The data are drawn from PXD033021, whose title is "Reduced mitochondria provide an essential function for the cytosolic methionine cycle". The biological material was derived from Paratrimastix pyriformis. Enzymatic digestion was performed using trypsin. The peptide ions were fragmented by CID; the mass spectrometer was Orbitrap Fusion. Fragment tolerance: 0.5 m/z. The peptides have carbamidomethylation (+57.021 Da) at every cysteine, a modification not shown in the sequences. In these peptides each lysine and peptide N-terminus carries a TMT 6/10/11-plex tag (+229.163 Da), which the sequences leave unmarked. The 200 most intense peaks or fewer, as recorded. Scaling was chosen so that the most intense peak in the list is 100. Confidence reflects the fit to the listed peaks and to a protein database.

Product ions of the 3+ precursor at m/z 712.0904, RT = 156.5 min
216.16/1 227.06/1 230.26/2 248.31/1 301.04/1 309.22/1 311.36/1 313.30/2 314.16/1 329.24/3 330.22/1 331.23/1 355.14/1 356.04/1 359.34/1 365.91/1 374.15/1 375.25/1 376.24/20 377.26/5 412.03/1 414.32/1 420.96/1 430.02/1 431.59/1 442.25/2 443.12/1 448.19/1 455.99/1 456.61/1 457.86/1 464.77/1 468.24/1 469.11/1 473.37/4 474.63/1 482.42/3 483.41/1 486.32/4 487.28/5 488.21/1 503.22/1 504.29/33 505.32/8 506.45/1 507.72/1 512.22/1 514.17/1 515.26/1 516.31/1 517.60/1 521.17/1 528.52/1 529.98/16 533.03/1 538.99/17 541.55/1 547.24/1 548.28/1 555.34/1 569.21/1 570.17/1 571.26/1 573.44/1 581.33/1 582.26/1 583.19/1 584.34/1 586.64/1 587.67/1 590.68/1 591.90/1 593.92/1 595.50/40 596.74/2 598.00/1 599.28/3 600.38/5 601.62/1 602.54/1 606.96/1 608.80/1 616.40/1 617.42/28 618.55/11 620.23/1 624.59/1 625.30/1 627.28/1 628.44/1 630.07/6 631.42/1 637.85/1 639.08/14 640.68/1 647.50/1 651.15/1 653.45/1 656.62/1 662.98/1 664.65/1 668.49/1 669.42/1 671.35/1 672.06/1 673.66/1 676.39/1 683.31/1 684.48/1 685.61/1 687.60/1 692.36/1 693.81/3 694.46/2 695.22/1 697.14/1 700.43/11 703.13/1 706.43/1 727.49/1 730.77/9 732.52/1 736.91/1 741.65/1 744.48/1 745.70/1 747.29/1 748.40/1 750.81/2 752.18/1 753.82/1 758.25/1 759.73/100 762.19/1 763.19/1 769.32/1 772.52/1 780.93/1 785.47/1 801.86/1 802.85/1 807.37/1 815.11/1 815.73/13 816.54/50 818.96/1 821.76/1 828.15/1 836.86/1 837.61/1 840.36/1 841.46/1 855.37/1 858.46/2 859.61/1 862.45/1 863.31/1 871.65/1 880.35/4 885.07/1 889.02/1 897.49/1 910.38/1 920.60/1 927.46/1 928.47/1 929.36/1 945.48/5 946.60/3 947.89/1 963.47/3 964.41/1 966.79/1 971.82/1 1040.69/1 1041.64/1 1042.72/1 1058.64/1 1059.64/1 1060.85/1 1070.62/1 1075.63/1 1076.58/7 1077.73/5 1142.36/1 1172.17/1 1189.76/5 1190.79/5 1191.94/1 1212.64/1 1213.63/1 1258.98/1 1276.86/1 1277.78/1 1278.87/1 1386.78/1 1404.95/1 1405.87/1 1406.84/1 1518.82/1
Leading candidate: FAVAEDTLISQLIQK (prob. 99%)
Mods: only the fixed ones
Chemical formula: C92[13C]8H166N20[15N]2O28
Error: +2.0 ppm
Matched intensity: 64%
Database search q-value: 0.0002
Species: Paratrimastix pyriformis
Measured neutral mass: 2133.249 Da
Stretches of unproven order: A2-T7, Q11-L12
Explained peaks: [(376.24, "y1"), (377.26, "b1"), (482.42, "b7 2+"), (486.32, "y2-H2O"), (487.28, "y2-NH3"), (488.21, "y2-NH3 iso1"), (504.29, "y2"), (505.32, "y2 iso1"), (529.98, "y7 2+ or b8-H2O 2+"), (538.99, "b8 2+"), (595.50, "b9 2+"), (617.42, "y3"), (618.55, "y3 iso1"), (630.07, "b10-H2O 2+"), (639.08, "b10 2+"), (693.81, "b11-H2O 2+"), (759.73, "b12 2+"), (815.73, "b13 2+"), (963.47, "b7"), (964.41, "b7 iso1"), (1076.58, "b8"), (1077.73, "b8 iso1"), (1189.76, "b9")]